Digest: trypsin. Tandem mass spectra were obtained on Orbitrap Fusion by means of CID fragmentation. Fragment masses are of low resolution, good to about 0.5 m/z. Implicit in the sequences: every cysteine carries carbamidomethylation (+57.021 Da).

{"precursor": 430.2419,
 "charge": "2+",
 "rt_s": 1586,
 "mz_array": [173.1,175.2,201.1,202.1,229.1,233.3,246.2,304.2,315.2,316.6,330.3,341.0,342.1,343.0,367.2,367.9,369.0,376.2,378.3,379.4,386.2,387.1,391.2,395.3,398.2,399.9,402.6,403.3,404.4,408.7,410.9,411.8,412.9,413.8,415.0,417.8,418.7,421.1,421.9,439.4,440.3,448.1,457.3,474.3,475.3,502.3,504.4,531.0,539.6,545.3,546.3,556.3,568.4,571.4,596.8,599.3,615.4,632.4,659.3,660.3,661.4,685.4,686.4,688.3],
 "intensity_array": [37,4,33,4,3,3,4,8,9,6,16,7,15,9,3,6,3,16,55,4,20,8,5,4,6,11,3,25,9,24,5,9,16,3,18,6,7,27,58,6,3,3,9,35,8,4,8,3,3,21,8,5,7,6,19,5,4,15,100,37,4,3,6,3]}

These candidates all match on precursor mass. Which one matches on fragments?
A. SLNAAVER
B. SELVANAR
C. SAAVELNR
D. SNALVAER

The answer is A.

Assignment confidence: very high
Explained peaks: 173.1 -> a2, 175.2 -> y1, 201.1 -> b2, 304.2 -> y2, 315.2 -> b3, 330.3 -> y6 2+, 386.2 -> b4, 403.3 -> y3, 404.4 -> y3 M+1, 457.3 -> b5, 474.3 -> y4, 475.3 -> y4 M+1, 545.3 -> y5, 546.3 -> y5 M+1, 556.3 -> b6, 659.3 -> y6, 660.3 -> y6 M+1, 685.4 -> b7